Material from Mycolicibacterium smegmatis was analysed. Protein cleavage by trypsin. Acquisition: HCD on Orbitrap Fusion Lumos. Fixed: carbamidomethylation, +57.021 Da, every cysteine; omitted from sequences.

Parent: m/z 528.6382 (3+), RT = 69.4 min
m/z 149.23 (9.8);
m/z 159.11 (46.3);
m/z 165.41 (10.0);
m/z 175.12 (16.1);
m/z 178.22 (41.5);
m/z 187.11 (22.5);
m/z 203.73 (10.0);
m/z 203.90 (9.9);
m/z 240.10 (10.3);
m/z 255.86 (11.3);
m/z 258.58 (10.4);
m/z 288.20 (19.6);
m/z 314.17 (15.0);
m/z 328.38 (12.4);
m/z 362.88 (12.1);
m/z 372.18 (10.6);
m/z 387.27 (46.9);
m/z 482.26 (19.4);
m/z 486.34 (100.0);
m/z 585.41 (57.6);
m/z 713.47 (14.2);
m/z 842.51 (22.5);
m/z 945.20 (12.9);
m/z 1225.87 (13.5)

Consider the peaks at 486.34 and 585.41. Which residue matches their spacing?
The gap is 99.07, which matches valine (V), residue mass 99.07.

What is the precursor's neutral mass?
A neutral mass of 1582.893 Da follows from (m/z − 1.00728) × 3.

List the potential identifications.
SVLEALEEQVVVLR
P(correct): 99%

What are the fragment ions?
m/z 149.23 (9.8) [?];
m/z 159.11 (46.3) [a2];
m/z 165.41 (10.0) [?];
m/z 175.12 (16.1) [y1];
m/z 178.22 (41.5) [?];
m/z 187.11 (22.5) [b2];
m/z 203.73 (10.0) [?];
m/z 203.90 (9.9) [?];
m/z 240.10 (10.3) [?];
m/z 255.86 (11.3) [?];
m/z 258.58 (10.4) [?];
m/z 288.20 (19.6) [y2];
m/z 314.17 (15.0) [int. LEA];
m/z 328.38 (12.4) [?];
m/z 362.88 (12.1) [?];
m/z 372.18 (10.6) [?];
m/z 387.27 (46.9) [y3];
m/z 482.26 (19.4) [b5-H2O];
m/z 486.34 (100.0) [y4];
m/z 585.41 (57.6) [y5];
m/z 713.47 (14.2) [y6];
m/z 842.51 (22.5) [y7];
m/z 945.20 (12.9) [?];
m/z 1225.87 (13.5) [?]

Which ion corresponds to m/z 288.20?
The signal at m/z 288.20 corresponds to y2, namely the last 2 residues (LR), charge 1+.

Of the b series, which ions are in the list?
b2.

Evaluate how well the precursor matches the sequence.
The computed m/z is 528.6383; the error is therefore -0.2 ppm.